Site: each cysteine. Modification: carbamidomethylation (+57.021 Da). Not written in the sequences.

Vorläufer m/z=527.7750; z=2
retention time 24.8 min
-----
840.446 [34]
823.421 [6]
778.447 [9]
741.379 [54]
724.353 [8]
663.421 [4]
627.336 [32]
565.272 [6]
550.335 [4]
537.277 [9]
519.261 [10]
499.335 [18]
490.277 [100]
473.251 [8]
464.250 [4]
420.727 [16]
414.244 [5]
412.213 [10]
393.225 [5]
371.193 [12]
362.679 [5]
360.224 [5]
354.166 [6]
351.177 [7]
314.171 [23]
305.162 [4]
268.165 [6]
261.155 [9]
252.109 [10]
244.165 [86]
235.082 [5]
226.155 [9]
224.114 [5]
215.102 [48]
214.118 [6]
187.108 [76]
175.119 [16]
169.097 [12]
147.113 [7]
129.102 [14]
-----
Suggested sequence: DVVNHPAFR (confidence 99%)
Modified residues: none
Formula: C47H71N15O13
Calculated mass: 1053.5356 Da
Error: -0.1 ppm
Bonds covered: 6 of 8
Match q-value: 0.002
Specificity: one end was not made by the enzyme
Stretches of unproven order: D1-V2, A7-F8
Annotation: 490.277 = y4; 187.108 = a2; 741.379 = y6; 215.102 = b2; 840.446 = y7; 627.336 = y5; 314.171 = b3; 175.119 = y1; 420.727 = y7++; 371.193 = y6++; 169.097 = internal PA; 412.213 = y7-NH3++; 519.261 = precursor-NH3++; 252.109 = internal NH; 537.277 = a5; 473.251 = y4-NH3; 724.353 = y6-NH3; 351.177 = internal VNH; 823.421 = y7-NH3; 565.272 = b5; 214.118 = internal VN; 224.114 = internal NH-CO; 362.679 = y6-NH3++; 393.225 = y3; 305.162 = y2-NH3

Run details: Conditions of this sample: organism: Metallosphaera javensis and Candidatus Micrarchaeota ARM-1; material: whole cells; treatment: co-culture with symbiont ARM-1. The peptides result from digestion with trypsin. Note that the data were acquired on Orbitrap Exploris 480 with HCD fragmentation.